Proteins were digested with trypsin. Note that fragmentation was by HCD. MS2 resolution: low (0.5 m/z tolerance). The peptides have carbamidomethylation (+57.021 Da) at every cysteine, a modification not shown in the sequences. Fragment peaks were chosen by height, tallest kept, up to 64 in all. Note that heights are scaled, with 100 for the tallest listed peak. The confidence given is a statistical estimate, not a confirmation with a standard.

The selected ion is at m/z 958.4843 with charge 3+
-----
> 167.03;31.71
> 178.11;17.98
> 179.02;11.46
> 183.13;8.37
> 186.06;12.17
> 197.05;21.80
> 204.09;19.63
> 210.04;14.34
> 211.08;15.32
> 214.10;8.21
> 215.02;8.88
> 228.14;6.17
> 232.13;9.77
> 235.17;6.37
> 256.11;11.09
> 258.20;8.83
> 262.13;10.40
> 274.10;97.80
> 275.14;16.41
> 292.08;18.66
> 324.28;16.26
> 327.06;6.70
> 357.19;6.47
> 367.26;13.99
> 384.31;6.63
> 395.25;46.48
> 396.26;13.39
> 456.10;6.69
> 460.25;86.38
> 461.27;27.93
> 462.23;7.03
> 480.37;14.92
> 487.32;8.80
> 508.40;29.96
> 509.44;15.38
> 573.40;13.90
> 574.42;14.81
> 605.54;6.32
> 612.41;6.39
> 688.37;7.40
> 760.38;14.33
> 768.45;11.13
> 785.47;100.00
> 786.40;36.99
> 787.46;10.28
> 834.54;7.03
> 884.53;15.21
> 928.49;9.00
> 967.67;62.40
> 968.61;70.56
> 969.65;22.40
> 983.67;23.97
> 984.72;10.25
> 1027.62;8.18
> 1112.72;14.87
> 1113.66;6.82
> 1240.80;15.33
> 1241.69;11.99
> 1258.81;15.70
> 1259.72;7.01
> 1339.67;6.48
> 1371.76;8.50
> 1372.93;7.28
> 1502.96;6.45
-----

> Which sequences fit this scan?
KASNPDFPAVSSGIYVQEVVPNSPSQR 0.99

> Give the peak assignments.
b4-NH3 (384.31) | b5-H2O (480.37) | y4 (487.32) | y5 (574.42) | y6 (688.37) | b7 (760.38) | y7 (785.47) | y7 M+1 (786.40) | y8 (884.53) | b9 (928.49) | y9 (983.67) | y9 M+1 (984.72) | b10 (1027.62) | y10 (1112.72) | y10 M+1 (1113.66) | y11 (1240.80) | y11 M+1 (1241.69) | b13 (1258.81) | b13 M+1 (1259.72) | b14 (1371.76) | b14 M+1 (1372.93) | y13 (1502.96)

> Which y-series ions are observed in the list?
y4, y5, y6, y7, y8, y9, y10, y11 and y13.